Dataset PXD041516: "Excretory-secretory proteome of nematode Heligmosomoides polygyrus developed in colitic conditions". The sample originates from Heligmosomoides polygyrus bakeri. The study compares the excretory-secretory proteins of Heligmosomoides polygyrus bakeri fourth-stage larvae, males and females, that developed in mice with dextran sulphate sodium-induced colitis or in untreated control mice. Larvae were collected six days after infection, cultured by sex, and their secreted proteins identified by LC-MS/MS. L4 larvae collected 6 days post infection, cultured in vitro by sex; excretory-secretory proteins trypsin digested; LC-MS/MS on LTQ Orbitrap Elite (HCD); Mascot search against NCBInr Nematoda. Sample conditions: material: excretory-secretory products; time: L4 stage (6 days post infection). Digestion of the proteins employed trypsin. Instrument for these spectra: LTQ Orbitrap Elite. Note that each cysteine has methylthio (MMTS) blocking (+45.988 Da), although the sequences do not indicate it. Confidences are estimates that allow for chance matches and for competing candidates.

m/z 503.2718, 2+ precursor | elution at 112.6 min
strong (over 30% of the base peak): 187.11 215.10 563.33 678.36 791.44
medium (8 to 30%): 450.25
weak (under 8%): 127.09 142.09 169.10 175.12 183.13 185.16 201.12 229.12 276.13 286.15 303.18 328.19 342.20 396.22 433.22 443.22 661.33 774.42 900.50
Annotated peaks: 175.12 [y1], 303.18 [y2], 450.25 [y3], 563.33 [y4], 678.36 [y5], 791.44 [y6], 396.22 [y6²⁺], 215.10 [b2], 328.19 [b3], 443.22 [b4], 286.15 [y2-NH3], 433.22 [y3-NH3], 661.33 [y5-NH3], 774.42 [y6-NH3], 187.11 [a2], 201.12 [int. LD-CO], 229.12 [int. LD], 276.13 [int. FQ], 342.20 [int. LDI]
Likeliest peptide: DVLDIFQR (secure, 99%)
Chemical formula: C45H72N12O14
Theoretical neutral mass: 1004.5291 Da
Mass error: -0.0 ppm
Matched intensity: 97%
Backbone bonds with an ion: 6 of 7
Source protein: Rab GDP dissociation inhibitor (HPBE_LOCUS9202, A0A183FNT2)
Taxon: Heligmosomoides polygyrus
Observed mass: 1004.529 Da